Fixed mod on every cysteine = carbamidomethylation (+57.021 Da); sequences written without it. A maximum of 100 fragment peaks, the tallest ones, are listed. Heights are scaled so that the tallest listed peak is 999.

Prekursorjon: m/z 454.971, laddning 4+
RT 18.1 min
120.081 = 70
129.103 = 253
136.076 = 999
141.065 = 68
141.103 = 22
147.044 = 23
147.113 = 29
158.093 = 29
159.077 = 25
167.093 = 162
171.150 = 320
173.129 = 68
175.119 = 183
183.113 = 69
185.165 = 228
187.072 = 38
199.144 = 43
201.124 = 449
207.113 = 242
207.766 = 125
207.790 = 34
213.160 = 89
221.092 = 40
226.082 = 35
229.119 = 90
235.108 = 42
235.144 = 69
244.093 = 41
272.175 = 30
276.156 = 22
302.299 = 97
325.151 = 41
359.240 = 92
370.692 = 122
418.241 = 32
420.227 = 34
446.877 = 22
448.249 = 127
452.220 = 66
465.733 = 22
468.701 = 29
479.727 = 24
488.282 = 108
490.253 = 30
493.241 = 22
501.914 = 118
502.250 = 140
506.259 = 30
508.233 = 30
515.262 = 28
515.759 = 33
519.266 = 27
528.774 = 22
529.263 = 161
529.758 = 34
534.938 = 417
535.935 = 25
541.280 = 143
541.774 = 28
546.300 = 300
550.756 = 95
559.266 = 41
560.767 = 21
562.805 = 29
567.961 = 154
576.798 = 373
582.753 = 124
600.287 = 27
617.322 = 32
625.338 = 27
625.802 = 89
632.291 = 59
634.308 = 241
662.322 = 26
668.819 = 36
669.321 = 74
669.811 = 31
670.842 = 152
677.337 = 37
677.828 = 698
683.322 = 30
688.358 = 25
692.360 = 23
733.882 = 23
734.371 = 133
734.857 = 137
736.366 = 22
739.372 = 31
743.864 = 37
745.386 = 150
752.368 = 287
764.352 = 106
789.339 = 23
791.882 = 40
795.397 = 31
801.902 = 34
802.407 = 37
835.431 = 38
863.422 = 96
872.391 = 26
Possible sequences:
  YADLSDAAN[Deamidated]RNHEALR, probability 90%
  YADLSDAANRN[Deamidated]HEALR, probability 10%
PTMs: deamidation on N9
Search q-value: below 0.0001
Protein match: Peripherin (PRPH, P41219)
Residues: 291-306
Species: Homo sapiens
Measured neutral mass: 1815.855 Da
Peak labels, assuming the first: [(136.076, "immonium Y"), (158.093, "y1-NH3"), (175.119, "y1"), (207.113, "a2"), (235.108, "b2"), (359.240, "y3"), (448.249, "y7(2+)"), (452.220, "y12(3+)"), (488.282, "y4"), (541.280, "y9(2+)"), (576.798, "y10(2+)"), (625.338, "y5"), (625.802, "y11-NH3(2+)"), (634.308, "y11(2+)"), (668.819, "y12-H2O(2+)"), (669.321, "y12-NH3(2+)"), (677.828, "y12(2+)"), (734.371, "y13(2+)"), (789.339, "b8-H2O"), (791.882, "y14(2+)")]

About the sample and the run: Derived from Homo sapiens. Sample details: material: sural nerve. Enzymatic digestion was performed using trypsin. How were the spectra acquired? On Q Exactive HF, using HCD.